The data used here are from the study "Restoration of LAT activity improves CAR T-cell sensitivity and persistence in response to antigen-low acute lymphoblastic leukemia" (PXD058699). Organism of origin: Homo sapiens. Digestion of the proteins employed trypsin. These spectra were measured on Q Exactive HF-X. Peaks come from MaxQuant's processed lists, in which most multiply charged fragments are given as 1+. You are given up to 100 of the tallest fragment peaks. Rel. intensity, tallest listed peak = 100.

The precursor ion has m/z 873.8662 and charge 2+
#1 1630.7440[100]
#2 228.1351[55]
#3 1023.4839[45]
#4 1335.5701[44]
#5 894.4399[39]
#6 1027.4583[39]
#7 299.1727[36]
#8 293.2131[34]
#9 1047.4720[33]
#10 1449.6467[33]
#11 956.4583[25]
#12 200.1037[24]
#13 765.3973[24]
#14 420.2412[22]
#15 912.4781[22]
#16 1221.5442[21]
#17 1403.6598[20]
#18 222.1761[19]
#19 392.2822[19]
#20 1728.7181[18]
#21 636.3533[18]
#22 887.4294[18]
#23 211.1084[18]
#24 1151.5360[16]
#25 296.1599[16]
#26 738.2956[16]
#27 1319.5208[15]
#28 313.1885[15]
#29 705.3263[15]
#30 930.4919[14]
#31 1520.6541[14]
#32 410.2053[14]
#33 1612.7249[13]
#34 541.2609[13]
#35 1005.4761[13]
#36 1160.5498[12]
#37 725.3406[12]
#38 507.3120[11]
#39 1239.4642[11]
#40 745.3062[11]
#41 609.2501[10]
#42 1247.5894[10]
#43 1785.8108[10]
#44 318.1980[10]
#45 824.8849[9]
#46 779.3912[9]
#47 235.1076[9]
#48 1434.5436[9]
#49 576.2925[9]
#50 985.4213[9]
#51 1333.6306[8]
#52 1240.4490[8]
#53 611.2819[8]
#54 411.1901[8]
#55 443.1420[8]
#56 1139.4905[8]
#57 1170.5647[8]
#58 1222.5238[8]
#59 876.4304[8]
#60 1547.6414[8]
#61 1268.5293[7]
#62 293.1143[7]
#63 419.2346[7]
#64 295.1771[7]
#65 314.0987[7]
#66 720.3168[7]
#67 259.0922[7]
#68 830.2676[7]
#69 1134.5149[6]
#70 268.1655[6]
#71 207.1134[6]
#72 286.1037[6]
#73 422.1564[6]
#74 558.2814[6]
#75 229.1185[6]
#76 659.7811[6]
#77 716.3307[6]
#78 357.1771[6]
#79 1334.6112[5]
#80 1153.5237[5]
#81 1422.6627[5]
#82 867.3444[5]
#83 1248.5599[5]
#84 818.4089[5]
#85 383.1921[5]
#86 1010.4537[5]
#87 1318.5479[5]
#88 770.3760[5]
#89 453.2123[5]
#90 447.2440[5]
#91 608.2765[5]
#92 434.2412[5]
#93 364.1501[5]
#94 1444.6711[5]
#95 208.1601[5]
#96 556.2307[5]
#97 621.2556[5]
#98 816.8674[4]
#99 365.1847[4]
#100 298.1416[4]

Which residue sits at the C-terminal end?
Lysine, symbol K.

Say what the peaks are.
222.18: y2 +AK(+4); 293.21: y3 +A; 392.28: y4 +V; 507.31: y5 +D; 636.35: y6 +E; 765.40: y7 +E; 894.44: y8 +E; 1023.48: y9 +E; 1319.52: y11 +S(ph)E; 1434.54: y12 +D; 1547.64: y13 +L; 200.10: b2 +QA; 313.19: b3 +L; 876.43: y8-18; 1005.48: y9-18; 1134.51: y10-18; 1221.54: y11-98; 611.28: y11-98^2; 725.34: y13-98^2; 295.18: b3-18; 296.16: b3-17; 410.21: b4-18; 411.19: b4-17; 824.88: precursor-98^2; 357.18: int DVAA

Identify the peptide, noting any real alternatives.
QALDS(ph)EEEEEDVAAK(+4) (very strong)